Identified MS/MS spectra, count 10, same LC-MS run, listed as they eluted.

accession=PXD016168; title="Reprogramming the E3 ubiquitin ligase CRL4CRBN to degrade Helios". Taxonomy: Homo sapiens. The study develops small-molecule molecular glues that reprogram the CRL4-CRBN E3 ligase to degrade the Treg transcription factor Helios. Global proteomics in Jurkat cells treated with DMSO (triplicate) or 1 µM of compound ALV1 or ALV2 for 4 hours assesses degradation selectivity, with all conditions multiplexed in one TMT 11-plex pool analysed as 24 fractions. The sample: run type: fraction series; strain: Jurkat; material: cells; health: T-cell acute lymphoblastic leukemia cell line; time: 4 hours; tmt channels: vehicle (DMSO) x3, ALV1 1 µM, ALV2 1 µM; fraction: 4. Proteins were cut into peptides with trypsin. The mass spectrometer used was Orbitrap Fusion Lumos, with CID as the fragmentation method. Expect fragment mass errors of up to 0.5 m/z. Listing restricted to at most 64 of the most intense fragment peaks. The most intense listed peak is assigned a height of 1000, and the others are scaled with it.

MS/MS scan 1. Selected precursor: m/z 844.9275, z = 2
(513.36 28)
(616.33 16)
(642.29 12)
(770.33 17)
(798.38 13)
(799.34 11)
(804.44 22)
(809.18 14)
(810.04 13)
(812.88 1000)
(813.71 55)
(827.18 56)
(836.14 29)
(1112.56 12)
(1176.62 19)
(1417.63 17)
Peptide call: [TMT6plex]-EQEM[Oxidation]QGVELQPR
Probability: 90%
Fragment assignments: 513.36 y4, 642.29 y5, 616.33 b3, 1176.62 b8, 1417.63 b10, 836.14 prec-H2O++

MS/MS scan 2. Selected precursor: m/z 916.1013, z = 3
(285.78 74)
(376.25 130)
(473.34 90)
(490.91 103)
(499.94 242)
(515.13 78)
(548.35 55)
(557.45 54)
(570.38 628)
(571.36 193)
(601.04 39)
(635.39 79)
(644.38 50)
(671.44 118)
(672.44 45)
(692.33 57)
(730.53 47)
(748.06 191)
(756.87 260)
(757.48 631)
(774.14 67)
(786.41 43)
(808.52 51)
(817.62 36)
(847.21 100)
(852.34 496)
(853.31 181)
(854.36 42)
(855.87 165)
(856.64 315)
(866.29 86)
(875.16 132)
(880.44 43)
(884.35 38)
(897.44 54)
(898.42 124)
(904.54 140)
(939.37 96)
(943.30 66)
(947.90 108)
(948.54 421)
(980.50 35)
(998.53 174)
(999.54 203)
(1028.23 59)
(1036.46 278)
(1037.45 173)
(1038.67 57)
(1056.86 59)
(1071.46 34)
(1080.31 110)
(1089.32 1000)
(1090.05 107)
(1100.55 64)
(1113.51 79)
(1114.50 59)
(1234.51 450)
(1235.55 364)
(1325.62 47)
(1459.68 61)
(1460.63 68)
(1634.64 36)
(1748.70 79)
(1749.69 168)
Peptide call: [TMT6plex]-SSGSSGC[Carbamidomethyl]PSPTPQSSDPDDTPPK[TMT6plex]
Probability: 99%
Fragment assignments: 376.25 y1, 473.34 y2, 570.38 y3, 285.78 y3++, 671.44 y4, 786.41 y5, 998.53 y7, 499.94 y7++, 1113.51 y8, 557.45 y8++, 601.04 y9++, 644.38 y10++, 756.87 y12++, 855.87 y14++, 947.90 y16++, 1028.23 y17++, 548.35 b4, 635.39 b5, 692.33 b6, 852.34 b7, 1036.46 b9, 1234.51 b11, 1459.68 b13, 730.53 b13++, 774.14 b14++, 817.62 b15++, 1748.70 b16, 875.16 b16++, 1089.32 b20++, 980.50 y7-H2O, 748.06 y12-H2O++, 808.52 b15-H2O++, 939.37 y16-NH3++ or y16-H2O++, 571.36 y3 iso1, 672.44 y4 iso1, 853.31 b7 iso1, 1037.45 b9 iso1, 1114.50 y8 iso1, 1235.55 b11 iso1, 1460.63 b13 iso1

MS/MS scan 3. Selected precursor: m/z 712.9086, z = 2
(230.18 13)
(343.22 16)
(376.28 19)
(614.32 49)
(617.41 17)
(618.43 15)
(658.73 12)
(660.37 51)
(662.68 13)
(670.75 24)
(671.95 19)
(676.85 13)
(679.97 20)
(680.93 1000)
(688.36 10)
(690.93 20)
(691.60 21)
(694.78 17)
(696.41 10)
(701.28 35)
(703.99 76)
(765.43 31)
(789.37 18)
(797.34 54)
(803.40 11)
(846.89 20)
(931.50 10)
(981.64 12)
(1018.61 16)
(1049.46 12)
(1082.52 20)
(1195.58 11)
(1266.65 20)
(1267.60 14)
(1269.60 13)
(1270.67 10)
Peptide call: [TMT6plex]-ITTDEM[Oxidation]IK[TMT6plex]
Probability: 90%
Fragment assignments: 376.28 y1, 765.43 y4, 1082.52 y7, 660.37 b4, 789.37 b5, 703.99 prec-H2O++

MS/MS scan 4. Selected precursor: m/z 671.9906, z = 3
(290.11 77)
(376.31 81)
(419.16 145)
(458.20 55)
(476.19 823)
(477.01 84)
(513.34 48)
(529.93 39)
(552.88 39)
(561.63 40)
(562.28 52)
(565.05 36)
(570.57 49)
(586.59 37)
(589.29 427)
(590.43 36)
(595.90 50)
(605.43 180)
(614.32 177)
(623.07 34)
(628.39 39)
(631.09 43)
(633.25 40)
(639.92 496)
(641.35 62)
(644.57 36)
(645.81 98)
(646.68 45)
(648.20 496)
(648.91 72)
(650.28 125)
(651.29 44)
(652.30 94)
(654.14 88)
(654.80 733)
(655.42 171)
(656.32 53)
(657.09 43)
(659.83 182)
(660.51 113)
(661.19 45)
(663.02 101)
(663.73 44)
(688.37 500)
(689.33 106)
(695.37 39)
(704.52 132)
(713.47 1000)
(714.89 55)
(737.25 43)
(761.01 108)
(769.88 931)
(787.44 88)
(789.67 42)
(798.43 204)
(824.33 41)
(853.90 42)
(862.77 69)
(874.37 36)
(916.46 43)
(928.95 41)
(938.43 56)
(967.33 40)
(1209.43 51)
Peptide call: [TMT6plex]-GFSESSNSDSVVIGEDR
Probability: 99%
Fragment assignments: 290.11 y2, 419.16 y3, 476.19 y4, 589.29 y5, 688.37 y6, 787.44 y7, 874.37 y8, 595.90 y11++, 650.28 b4, 737.25 b5, 824.33 b6, 938.43 b7, 513.34 b8++, 614.32 b10++, 713.47 b12++, 769.88 b13++, 798.43 b14++, 458.20 y4-H2O, 605.43 b10-H2O++, 654.80 b11-H2O++, 704.52 b12-H2O++, 761.01 b13-H2O++, 853.90 b15-H2O++, 477.01 y4 iso1, 590.43 y5 iso1, 651.29 b4 iso1, 689.33 y6 iso1

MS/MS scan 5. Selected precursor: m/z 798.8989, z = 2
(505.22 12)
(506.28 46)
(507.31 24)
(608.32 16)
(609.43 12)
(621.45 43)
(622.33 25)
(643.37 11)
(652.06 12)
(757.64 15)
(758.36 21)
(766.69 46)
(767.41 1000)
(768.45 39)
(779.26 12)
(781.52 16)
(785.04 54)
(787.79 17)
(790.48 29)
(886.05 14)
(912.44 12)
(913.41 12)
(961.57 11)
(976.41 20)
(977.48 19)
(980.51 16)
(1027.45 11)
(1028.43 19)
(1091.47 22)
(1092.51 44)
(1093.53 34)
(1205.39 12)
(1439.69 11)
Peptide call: [TMT6plex]-GM[Oxidation]APASTDDLFAR
Probability: 90%
Fragment assignments: 506.28 y4, 621.45 y5, 1092.51 y10, 976.41 b8, 1091.47 b9, 1093.53 y10 iso1

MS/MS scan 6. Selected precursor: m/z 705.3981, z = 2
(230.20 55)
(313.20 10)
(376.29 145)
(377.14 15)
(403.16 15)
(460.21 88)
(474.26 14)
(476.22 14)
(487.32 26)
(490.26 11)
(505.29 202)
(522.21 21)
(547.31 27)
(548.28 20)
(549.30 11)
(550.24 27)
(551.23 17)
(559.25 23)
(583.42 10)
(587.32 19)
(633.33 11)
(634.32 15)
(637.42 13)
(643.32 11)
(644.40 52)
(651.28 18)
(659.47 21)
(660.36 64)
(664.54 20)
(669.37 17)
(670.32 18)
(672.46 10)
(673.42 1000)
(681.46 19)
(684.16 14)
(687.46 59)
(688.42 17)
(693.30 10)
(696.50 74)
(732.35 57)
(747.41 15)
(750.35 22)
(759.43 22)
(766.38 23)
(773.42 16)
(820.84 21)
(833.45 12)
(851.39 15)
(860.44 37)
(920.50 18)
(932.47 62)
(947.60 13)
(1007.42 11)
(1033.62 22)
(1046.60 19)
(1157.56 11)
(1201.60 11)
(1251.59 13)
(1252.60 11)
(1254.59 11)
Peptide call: [TMT6plex]-M[Oxidation]IFEGPNK[TMT6plex]
Probability: 90%
Fragment assignments: 376.29 y1, 644.40 y4, 1033.62 y7, 766.38 b4, 696.50 prec-H2O++

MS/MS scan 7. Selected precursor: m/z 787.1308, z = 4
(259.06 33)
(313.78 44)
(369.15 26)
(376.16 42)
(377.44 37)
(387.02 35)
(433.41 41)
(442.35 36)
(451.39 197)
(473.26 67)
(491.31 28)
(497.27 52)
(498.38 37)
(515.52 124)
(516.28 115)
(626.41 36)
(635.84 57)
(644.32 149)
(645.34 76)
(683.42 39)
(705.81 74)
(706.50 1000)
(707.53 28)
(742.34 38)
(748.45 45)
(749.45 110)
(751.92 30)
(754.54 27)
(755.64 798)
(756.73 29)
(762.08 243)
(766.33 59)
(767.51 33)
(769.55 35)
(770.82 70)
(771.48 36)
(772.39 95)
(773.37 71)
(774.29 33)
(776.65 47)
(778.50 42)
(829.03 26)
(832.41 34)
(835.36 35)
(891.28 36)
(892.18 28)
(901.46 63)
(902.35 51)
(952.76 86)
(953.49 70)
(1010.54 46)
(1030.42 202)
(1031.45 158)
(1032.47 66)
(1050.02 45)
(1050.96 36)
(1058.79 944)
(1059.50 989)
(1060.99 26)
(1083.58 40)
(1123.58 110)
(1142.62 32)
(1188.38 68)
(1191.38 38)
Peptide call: [TMT6plex]-SPTEQEEPDPANLEVDHDFFQDK[TMT6plex]
Probability: 99%
Fragment assignments: 491.31 y2, 766.33 y4, 952.76 y14++, 1058.79 y16++, 644.32 b4, 772.39 b5, 901.46 b6, 451.39 b6++, 1030.42 b7, 705.81 b11++, 1059.50 b17++, 473.26 y2-H2O, 748.45 y4-H2O, 497.27 b3-H2O, 626.41 b4-H2O, 749.45 y4-NH3 or y17+++, 645.34 b4 iso1, 767.51 y4 iso1, 1031.45 b7 iso1

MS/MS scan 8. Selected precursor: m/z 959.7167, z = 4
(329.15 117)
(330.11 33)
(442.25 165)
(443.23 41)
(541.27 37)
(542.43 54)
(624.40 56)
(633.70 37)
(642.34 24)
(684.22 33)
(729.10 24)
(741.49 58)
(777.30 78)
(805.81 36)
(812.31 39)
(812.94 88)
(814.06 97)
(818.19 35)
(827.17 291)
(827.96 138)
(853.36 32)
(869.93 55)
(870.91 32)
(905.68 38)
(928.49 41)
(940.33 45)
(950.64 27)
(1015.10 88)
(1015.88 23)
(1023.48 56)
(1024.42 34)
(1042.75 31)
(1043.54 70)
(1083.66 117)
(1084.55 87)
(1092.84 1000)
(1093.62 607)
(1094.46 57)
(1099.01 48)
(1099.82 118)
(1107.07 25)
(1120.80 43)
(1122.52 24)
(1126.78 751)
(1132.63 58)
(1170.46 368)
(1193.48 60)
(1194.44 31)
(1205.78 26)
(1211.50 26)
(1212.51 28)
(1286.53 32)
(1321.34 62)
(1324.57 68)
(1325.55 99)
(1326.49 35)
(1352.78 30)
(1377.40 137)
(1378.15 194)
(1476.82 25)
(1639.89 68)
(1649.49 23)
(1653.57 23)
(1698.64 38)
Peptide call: [TMT6plex]-LHIVEEESVTDAADC[Carbamidomethyl]EGVPEDDLPTDQTVLPGR
Probability: 99%
Fragment assignments: 329.15 y3, 442.25 y4, 541.27 y5, 642.34 y6, 1083.66 y10, 542.43 y10++, 827.17 y15++, 1107.07 y20++, 950.64 b6, 741.49 b11++, 869.93 b14++, 1092.84 b18++, 1205.78 b20++, 1377.40 b23++, 624.40 y6-H2O, 1084.55 y10 iso1

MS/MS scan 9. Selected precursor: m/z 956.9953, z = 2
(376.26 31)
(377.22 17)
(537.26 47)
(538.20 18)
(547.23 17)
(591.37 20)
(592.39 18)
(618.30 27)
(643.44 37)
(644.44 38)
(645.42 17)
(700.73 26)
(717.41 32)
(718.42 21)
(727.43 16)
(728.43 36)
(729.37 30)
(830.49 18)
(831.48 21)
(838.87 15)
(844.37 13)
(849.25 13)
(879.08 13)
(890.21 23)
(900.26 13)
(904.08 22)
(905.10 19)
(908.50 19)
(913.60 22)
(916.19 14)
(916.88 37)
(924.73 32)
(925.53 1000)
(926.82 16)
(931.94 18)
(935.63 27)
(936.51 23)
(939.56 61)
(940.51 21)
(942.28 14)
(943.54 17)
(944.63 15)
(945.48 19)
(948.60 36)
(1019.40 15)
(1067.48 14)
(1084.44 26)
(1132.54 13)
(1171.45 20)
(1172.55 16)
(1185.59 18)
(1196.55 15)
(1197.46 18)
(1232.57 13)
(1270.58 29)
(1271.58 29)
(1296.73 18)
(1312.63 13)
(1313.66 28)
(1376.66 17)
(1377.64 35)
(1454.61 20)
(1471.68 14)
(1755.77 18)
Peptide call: [TMT6plex]-MVSAVLNGM[Oxidation]LDQSFR
Probability: 90%
Fragment assignments: 537.26 y4, 618.30 b4, 717.41 b5, 538.20 y4 iso1

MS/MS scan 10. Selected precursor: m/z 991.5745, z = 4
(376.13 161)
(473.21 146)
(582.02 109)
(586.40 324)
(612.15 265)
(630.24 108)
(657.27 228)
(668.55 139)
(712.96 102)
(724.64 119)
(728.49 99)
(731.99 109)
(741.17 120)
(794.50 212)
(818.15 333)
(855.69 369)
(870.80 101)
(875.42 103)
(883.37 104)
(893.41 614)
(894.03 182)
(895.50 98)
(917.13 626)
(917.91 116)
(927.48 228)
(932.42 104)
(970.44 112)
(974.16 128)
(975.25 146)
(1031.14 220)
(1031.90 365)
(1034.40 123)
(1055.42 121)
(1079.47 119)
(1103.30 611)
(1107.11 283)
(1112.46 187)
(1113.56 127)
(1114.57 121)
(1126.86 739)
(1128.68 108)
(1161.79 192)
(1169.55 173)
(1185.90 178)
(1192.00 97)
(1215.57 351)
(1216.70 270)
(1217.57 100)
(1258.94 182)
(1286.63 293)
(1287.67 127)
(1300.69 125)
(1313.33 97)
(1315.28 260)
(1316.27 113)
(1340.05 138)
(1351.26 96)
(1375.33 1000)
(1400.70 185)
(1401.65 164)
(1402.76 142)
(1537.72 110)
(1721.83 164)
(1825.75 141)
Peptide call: [TMT6plex]-SLDPSNLEHLITPLVTIGHIALLAPDQFAAPLK[TMT6plex]
Probability: 90%
Fragment assignments: 376.13 y1, 586.40 y3, 657.27 y4, 728.49 y5, 875.42 y6, 1215.57 y9, 1286.63 y10, 1315.28 y23++, 668.55 b10++, 818.15 b21+++, 855.69 b22+++, 893.41 b23+++, 917.13 b24+++, 1126.86 b30+++, 1216.70 y9 iso1, 1287.67 y10 iso1